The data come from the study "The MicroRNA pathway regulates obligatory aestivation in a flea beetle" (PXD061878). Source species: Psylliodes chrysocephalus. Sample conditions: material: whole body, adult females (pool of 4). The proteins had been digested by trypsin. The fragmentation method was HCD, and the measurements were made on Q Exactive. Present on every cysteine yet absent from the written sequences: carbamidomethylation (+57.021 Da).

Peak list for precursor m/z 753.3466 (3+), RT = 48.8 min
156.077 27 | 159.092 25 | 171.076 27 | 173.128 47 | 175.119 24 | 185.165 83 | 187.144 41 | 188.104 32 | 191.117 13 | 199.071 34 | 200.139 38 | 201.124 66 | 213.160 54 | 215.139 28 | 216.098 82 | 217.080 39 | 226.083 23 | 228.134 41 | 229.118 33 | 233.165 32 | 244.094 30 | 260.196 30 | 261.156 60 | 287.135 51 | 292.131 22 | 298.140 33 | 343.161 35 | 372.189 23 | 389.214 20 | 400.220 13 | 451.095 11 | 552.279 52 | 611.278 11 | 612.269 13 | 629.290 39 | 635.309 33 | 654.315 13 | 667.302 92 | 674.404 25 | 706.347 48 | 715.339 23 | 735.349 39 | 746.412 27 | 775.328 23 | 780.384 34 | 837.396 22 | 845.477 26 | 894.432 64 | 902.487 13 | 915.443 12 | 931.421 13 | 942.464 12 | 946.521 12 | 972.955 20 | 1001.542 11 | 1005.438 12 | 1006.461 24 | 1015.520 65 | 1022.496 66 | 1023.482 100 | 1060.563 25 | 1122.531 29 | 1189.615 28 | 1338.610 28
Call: unidentified